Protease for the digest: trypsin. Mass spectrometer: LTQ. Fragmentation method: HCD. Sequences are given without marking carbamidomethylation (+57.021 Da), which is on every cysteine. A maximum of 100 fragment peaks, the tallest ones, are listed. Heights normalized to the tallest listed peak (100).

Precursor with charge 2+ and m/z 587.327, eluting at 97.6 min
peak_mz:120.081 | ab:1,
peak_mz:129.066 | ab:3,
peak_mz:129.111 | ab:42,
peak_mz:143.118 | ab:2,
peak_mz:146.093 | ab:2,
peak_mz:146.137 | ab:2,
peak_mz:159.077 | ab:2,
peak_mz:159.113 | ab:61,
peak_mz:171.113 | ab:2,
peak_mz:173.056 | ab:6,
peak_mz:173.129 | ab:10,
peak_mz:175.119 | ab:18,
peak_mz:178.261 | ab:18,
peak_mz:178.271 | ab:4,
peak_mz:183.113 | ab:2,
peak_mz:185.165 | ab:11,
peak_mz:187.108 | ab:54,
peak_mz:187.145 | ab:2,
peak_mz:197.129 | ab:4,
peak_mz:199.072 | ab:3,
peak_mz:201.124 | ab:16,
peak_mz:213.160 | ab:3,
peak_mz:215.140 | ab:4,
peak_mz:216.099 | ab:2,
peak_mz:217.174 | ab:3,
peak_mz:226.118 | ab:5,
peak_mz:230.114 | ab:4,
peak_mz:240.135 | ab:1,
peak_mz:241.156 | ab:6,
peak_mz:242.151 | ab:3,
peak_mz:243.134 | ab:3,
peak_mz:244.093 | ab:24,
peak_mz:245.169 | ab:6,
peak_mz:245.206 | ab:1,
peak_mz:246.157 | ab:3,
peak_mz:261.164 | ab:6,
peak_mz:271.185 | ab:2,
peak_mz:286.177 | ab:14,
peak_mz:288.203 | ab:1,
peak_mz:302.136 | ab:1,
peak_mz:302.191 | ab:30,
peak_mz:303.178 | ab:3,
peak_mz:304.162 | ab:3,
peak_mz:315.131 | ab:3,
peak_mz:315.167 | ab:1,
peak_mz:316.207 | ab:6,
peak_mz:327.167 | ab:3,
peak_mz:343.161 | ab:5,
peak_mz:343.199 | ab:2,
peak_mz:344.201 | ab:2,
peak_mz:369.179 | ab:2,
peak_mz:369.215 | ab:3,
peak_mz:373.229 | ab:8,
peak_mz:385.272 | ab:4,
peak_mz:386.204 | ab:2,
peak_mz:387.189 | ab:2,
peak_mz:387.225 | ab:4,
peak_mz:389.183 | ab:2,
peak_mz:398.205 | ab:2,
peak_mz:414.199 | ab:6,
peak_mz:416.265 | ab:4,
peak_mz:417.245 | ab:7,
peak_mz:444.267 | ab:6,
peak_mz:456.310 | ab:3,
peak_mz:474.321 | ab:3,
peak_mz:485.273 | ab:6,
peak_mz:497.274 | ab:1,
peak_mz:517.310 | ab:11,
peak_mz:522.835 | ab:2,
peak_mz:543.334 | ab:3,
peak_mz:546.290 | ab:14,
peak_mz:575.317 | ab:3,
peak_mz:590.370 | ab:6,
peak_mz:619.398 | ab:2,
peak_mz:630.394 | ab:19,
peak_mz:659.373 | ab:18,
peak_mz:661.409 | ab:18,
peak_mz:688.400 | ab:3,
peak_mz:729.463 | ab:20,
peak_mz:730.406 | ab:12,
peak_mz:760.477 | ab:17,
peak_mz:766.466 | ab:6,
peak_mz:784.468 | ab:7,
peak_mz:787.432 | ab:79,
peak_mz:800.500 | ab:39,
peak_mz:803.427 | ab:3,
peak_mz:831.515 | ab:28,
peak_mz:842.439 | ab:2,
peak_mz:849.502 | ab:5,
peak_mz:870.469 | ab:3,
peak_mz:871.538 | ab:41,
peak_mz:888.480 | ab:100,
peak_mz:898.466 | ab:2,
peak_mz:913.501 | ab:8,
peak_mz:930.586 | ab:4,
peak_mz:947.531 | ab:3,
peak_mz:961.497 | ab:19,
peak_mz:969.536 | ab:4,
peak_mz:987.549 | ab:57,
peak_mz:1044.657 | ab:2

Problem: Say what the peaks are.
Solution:
175.12	y1
304.16	y2
417.25	y3
546.29	y4
659.37	y5
730.41	y6
787.43	y7
888.48	y8
987.55	y9
187.11	b2
286.18	b3
387.23	b4
870.47	y8-H2O
969.54	y9-H2O
485.27	y9-H2O²⁺
369.22	b4-H2O
497.27	b6-H2O
159.11	a2
129.07	int. GA
159.08	int. TG
173.13	int. VT-CO
183.11	int. VT-H2O
201.12	int. VT
215.14	int. LE-CO
230.11	int. TGA
242.15	int. GAL
243.13	int. LE
343.20	int. TGAL

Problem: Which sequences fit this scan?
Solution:
1) SVVTGALEIER | firm, 99%

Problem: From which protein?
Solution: Isoleucine--tRNA ligase (ileS, Q2KBZ3), residues 852 to 862.

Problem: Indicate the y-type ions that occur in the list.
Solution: y1, y2, y3, y4, y5, y6, y7, y8 and y9.

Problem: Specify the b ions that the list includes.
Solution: b2, b3 and b4.